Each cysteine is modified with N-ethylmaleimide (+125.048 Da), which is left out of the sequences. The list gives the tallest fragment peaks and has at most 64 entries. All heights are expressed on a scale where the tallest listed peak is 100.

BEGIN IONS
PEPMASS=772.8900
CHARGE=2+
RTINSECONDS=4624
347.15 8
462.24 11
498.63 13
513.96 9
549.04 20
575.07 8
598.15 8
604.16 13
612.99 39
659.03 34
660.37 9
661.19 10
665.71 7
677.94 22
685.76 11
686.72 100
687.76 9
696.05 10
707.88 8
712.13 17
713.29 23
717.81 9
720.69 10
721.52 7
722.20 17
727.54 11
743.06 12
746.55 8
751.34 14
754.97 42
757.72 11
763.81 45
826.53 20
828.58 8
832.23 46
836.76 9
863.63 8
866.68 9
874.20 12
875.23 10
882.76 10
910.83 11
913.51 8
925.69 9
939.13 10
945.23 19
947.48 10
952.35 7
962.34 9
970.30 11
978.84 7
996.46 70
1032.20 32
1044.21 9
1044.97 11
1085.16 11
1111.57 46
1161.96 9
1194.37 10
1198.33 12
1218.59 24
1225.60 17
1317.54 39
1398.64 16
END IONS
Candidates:
1) VQVGESIGNFYGFK, almost certain, 99%
PTMs: none
Formula: C72H105N17O21
Monoisotopic mass: 1543.7671 Da
Precursor mass error: -1.1 ppm
Explained intensity: 27%
Cleavages seen: 9 of 13
Measured neutral mass: 1543.765 Da
Stretches of unproven order: V1-Q2, G4-E5, G8-N9, G12-F13
What each peak is: 513.96 = y(4)+, 659.03 = y(12)++, 661.19 = y(5)+, 713.29 = b(7)+, 763.81 = precursor-H2O++, 832.23 = y(7)+, 945.23 = y(8)+, 1032.20 = y(9)+, 1194.37 = b(11)+, 1218.59 = y(11)+, 1317.54 = y(12)+, 1398.64 = b(13)+

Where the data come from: Protease: trypsin. Fragmentation was carried out by CID, with Orbitrap Fusion Lumos as the instrument. Low-resolution MS/MS; allow 0.5 m/z on fragment masses.